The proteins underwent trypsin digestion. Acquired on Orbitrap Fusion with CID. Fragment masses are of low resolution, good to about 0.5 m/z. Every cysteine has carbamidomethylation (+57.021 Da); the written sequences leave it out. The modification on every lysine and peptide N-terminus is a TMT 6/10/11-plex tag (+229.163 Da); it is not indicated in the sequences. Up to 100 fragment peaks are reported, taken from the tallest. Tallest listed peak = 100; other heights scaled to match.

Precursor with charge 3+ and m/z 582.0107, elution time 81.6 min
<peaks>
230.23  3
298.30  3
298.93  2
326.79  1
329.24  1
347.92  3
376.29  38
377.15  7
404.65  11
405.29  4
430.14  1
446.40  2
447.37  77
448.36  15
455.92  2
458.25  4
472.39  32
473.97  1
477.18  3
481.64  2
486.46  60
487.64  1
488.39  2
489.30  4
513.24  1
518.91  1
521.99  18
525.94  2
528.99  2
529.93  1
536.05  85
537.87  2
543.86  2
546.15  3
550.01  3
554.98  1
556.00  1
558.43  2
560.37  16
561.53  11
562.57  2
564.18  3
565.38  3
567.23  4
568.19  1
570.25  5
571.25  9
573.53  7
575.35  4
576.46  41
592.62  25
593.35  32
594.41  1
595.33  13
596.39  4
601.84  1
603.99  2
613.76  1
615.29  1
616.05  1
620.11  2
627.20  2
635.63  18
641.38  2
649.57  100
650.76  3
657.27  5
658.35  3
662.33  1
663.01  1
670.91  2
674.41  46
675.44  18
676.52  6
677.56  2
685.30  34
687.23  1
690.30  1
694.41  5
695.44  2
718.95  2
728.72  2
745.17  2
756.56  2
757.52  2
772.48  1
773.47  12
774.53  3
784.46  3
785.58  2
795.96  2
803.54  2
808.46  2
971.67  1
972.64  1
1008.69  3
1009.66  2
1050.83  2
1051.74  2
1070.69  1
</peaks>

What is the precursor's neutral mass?
First m/z − 1.00728, then × 3: 1743.010 Da.

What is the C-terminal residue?
Lysine (K)

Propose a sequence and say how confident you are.
VEHVGGYVNLAK - near certain

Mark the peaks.
298.30 -> b3 2+; 376.29 -> y1; 377.15 -> y1 isotope; 404.65 -> b6 2+; 447.37 -> y2; 448.36 -> y2 isotope; 458.25 -> b2; 486.46 -> b7 2+; 536.05 -> b8 2+; 560.37 -> y3; 567.23 -> a3; 575.35 -> y9 2+; 592.62 -> b9 2+; 595.33 -> b3; 596.39 -> b3 isotope; 635.63 -> y10-NH3 2+; 649.57 -> b10 2+; 674.41 -> y4; 675.44 -> y4 isotope; 685.30 -> b11 2+; 694.41 -> b4; 695.44 -> b4 isotope; 773.47 -> y5; 774.53 -> y5 isotope

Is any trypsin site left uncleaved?
No, none.

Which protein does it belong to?
RING-type domain-containing protein (PAPYR_4544, A0ABQ8UJU8), residues 190 to 201.

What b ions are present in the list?
b2, b3, b4, b6, b7, b8, b9, b10 and b11.

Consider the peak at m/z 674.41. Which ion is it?
For m/z 674.41, the assignment is y4: the last 4 residues (NLAK), charge 1+.